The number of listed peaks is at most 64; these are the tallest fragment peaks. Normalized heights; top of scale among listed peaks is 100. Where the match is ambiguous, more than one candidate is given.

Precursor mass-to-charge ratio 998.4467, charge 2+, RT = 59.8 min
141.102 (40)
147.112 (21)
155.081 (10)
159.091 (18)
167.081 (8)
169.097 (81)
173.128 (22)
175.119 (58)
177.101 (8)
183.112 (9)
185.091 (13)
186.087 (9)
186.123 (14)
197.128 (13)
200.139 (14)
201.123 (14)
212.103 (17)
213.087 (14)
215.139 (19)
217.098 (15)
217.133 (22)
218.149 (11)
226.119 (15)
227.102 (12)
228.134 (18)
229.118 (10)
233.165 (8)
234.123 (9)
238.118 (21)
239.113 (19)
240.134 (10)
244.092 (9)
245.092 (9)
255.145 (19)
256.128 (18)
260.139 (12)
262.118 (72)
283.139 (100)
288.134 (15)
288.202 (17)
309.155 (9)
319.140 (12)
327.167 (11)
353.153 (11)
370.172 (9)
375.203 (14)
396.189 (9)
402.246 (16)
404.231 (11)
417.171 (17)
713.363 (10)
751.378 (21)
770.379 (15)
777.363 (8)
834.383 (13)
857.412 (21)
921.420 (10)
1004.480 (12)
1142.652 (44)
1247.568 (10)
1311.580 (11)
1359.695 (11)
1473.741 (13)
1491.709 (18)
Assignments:
- 147.112: y1
- 159.091: imm. W
- 200.139: y2-H2O
- 201.123: y2-NH3
- 218.149: y2
- 228.134: a3
- 238.118: b3-H2O
- 256.128: b3
- 309.155: b4-H2O
- 327.167: b4
- 404.231: y3
- 713.363: y6-CH4SO
- 770.379: y7-CH4SO
- 777.363: y6
- 834.383: y7
- 857.412: y8-CH4SO
- 921.420: y8
- 1004.480: y9-CH4SO
- 1247.568: y12-CH4SO
- 1311.580: y12
Leading candidate: SAPANPFGDAFSGPEM(+15.99)WAK - 98%
Modified residues: oxidation on M16
Theoretical neutral mass: 1994.8833 Da
Explained intensity: 23%
Neutral mass: 1994.879 Da

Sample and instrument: Enzyme used for proteolysis: trypsin. The technique used to fragment the peptides was HCD.